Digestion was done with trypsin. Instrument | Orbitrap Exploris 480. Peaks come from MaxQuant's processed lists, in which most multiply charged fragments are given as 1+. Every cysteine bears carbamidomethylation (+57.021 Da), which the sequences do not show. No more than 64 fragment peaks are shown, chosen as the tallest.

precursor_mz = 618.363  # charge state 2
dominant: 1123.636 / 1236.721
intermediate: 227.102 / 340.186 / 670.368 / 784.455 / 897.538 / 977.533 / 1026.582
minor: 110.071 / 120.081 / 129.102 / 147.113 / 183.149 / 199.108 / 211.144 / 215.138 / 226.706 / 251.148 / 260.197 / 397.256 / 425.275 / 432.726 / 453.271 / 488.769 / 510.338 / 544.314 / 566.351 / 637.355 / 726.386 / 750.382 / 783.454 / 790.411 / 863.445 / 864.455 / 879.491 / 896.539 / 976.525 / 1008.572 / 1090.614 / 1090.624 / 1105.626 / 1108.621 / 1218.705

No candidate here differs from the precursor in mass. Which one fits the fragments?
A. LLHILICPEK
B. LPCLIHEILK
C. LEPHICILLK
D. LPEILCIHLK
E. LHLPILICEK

LPEILCIHLK, option D. Ion types: b and y; matched: 1 for A, 6 for B, 7 for C, 14 for D and 2 for E.

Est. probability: 0.99
Annotated peaks: 110.071 immonium H | 129.102 y1-H2O | 147.113 y1 | 183.149 a2 | 211.144 b2 | 260.197 y2 | 340.186 b3 | 397.256 y3 | 425.275 a4 | 453.271 b4 | 488.769 b8 2+ | 510.338 y4 | 566.351 b5 | 670.368 y5 | 726.386 b6 | 783.454 y6 | 896.539 y7 | 976.525 b8